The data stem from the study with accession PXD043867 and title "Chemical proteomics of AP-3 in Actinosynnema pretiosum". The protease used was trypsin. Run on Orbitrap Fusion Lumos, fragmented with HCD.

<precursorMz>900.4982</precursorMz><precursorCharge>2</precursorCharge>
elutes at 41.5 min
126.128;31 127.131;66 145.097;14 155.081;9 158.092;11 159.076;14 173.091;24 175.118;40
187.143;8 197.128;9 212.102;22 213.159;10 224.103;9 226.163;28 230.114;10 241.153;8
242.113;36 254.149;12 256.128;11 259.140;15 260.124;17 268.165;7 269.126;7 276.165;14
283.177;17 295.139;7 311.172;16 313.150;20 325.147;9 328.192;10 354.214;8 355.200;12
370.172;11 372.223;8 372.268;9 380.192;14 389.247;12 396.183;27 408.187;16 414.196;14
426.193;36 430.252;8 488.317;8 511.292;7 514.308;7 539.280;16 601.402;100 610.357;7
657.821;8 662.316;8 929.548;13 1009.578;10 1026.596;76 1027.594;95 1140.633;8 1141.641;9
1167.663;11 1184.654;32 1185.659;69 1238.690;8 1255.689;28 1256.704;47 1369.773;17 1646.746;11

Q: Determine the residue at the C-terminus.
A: That is arginine (R).

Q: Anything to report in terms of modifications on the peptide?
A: Modifications to report: none.

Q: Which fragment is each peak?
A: 175.118 [y1], 276.165 [y2], 389.247 [y3], 488.317 [y4], 601.402 [y5], 929.548 [y9], 1026.596 [y10], 1184.654 [y12], 1255.689 [y13], 173.091 [b2], 158.092 [y1-17], 259.140 [y2-17], 372.223 [y3-17], 1009.578 [y10-17], 1238.690 [y13-17], 155.081 [b2-18], 256.128 [b3-18], 313.150 [b4-18], 414.196 [b5-18], 145.097 [a2], 212.102 [internal PGG], 230.114 [internal ATG], 242.113 [internal TGT-18], 260.124 [internal TGT], 311.172 [internal PGGV], 426.193 [internal PGGVD], 539.280 [internal PGGVDL], 1027.594 [y10 13C]

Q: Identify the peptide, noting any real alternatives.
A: TATGTLAGTPGGVDLVLTR
Assignment confidence: 0.99

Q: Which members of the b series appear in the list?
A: b2.

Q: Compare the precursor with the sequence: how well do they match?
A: Expected m/z 900.4967; deviation +1.6 ppm.

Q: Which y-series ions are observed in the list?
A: y1, y2, y3, y4, y5, y9, y10, y12 and y13.

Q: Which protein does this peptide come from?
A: SRPBCC family protein (KCV87_07260, A0AA45R5E3), residues 4 to 22.